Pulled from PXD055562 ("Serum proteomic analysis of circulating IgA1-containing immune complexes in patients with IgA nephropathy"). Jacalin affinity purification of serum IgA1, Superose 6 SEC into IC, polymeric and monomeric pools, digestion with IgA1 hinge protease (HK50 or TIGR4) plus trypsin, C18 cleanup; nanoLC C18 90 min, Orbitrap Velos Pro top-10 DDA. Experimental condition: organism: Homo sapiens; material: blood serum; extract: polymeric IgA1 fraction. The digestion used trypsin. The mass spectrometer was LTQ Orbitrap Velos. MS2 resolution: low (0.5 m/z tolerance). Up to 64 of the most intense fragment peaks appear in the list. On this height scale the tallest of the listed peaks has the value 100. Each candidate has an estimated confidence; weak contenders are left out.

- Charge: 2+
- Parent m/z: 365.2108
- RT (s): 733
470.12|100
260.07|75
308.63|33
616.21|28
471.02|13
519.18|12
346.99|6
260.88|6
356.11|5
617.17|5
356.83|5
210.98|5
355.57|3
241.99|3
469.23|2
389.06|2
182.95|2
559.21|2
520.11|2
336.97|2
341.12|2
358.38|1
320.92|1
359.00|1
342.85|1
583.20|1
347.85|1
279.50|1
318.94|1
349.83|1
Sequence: IGSDPLK (confidence 0.45) or LPDGTVK (confidence 0.10) or VAALDLQ (confidence 0.05) or VAALDIQ (confidence 0.05) or another sequence or form (confidence 0.35)
Measured neutral mass: 728.407 Da
Interpreted peaks for the leading candidate:
  260.07 y2
  308.63 y6^2+
  470.12 b5
  471.02 b5 iso1
  616.21 y6
  617.17 y6 iso1